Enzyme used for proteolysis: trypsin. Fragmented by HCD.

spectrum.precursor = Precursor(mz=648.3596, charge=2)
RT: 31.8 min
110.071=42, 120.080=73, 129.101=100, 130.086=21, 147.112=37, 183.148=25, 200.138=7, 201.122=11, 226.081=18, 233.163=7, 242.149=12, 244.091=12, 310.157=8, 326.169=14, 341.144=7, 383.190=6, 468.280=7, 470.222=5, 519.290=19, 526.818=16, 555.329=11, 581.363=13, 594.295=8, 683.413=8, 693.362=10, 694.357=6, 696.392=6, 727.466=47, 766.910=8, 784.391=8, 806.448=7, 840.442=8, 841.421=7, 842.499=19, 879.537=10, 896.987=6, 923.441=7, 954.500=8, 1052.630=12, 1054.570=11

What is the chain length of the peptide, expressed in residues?
Its length is 12 residues.

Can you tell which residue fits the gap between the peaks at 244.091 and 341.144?
The gap amounts to 97.053; the matching residue is proline (P) at residue mass 97.053.

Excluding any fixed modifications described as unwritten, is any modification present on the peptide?
Yes. What should be reported: acetylation on the N-terminus.

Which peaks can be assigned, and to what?
129.101 y1-H2O; 130.086 y1-NH3; 147.112 y1; 226.081 b3-H2O; 244.091 b3; 326.169 internal PID; 341.144 b4; 383.190 internal GPID; 468.280 internal PKEL; 470.222 internal DPKE; 526.818 y9 2+; 555.329 y10 2+; 581.363 internal PKELL; 727.466 y6; 842.499 y7; 923.441 b9; 1052.630 y9

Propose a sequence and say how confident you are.
[+42.0106]-GSGPIDPKELLK
How sure: 99%